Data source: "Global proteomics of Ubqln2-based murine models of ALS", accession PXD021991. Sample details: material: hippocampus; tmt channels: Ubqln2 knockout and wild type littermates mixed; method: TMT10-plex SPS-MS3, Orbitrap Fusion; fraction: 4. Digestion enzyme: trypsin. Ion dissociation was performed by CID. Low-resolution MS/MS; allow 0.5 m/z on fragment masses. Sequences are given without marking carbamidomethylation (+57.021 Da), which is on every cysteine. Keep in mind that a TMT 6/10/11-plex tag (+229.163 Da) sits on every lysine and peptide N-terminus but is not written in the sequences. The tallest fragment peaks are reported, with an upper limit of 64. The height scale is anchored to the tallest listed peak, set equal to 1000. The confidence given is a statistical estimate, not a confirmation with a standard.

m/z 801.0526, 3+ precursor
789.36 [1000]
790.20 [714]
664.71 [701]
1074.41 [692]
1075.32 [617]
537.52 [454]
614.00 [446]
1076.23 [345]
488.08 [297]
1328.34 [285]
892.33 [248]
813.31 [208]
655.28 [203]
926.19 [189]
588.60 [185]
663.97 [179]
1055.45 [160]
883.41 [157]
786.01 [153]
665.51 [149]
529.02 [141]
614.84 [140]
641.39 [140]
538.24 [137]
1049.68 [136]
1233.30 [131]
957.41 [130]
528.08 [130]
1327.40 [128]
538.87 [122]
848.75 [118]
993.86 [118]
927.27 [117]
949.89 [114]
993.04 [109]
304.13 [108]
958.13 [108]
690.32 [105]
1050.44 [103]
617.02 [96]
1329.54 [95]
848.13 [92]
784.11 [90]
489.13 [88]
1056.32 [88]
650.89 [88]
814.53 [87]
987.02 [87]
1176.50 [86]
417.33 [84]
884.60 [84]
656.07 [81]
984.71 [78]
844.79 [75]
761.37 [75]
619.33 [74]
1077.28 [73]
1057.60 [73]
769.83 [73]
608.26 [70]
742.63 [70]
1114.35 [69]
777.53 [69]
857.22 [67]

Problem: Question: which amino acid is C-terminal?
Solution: Arginine, i.e. R.

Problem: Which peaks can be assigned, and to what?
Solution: 304.13 is y2; 488.08 is y4; 489.13 is y4 isotope; 537.52 is y10++; 588.60 is y11++; 617.02 is y12++; 619.33 is y5; 655.28 is b10-H2O++; 664.71 is b10++; 690.32 is y6; 813.31 is b5; 892.33 is b15++; 957.41 is b16++; 993.04 is b17++; 1049.68 is b18++; 1055.45 is b7; 1056.32 is b7 isotope; 1074.41 is y10; 1114.35 is b19++; 1327.40 is b10

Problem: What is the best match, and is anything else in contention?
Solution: ASMMYLENGTPDTAAMALER
Estimated confidence: very strong

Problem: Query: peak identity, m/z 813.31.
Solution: m/z 813.31 is assigned as b5, that is, the first 5 residues (ASMMY), charge 1+.

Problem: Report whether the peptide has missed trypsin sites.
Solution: No.

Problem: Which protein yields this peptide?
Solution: Gamma-soluble NSF attachment protein (NAPG, Q99747, Homo sapiens), residues 101 to 120 (other genes whose proteins hold it: 1).